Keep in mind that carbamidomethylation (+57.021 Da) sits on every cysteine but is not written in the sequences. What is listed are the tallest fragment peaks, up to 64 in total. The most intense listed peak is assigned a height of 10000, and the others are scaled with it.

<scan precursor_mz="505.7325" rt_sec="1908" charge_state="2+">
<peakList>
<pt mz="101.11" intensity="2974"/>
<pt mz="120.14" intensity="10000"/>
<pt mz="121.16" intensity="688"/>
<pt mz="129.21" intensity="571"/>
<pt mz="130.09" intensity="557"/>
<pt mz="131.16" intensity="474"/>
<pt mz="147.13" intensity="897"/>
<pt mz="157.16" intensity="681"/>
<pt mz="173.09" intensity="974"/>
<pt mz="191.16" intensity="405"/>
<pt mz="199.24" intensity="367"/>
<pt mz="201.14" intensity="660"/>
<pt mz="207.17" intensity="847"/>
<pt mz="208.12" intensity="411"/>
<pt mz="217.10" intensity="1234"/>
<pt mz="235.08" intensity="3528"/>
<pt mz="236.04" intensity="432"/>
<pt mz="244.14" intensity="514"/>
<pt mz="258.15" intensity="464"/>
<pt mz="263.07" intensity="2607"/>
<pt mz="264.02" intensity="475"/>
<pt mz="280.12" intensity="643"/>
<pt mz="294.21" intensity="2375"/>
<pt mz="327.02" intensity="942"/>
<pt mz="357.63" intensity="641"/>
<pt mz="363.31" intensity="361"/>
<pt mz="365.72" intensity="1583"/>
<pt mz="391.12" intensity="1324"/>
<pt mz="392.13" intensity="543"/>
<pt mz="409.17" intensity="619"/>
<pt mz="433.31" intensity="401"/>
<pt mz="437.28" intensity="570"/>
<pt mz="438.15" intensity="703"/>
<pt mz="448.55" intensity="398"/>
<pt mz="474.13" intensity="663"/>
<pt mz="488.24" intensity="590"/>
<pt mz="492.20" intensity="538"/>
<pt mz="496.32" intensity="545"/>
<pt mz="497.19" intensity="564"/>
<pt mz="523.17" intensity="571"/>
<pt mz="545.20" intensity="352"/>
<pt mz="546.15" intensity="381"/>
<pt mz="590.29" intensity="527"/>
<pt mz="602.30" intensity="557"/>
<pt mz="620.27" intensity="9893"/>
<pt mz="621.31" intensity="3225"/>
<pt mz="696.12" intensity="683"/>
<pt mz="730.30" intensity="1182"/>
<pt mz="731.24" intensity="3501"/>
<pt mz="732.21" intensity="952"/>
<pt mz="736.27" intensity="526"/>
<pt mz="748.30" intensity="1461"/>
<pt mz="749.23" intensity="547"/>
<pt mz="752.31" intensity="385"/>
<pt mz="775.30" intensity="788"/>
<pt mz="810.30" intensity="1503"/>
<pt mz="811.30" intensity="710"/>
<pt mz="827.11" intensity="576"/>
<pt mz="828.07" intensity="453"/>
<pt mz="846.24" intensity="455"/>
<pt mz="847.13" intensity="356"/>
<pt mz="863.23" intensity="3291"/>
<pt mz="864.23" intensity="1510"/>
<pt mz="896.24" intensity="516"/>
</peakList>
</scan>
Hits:
1) FDQPNDFK - 99%
Modified residues: none
Molecular formula: C46H63N11O15
Error: -0.1 ppm
Measured neutral mass: 1009.450 Da
Explained peaks: 147.13 = y1 +K, 294.21 = y2 +F, 409.17 = y3 +D, 523.17 = y4 +N, 620.27 = y5 +P, 748.30 = y6 +Q, 863.23 = y7 +D, 263.07 = b2 +FD, 391.12 = b3 +Q, 488.24 = b4 +P, 730.30 = y6-H2O, 365.72 = y6-H2O^2, 235.08 = a2, 621.31 = y5 M+1, 749.23 = y6 M+1

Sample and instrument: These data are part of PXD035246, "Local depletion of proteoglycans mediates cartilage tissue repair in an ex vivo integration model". Sample source (organism): Sus scrofa domesticus. Porcine articular cartilage explants were injured (cut) or left uninjured and cultured to study how damaged cartilage surfaces integrate. Newly synthesized proteins were labelled by pulsed SILAC (heavy arginine and lysine for 7 days after a light pre-culture) and the integration tissue was analysed by proteomics. Proteolysis was carried out with trypsin. Fragmentation by HCD; spectra measured on Orbitrap Fusion Lumos. Fragment tolerance: 0.5 m/z.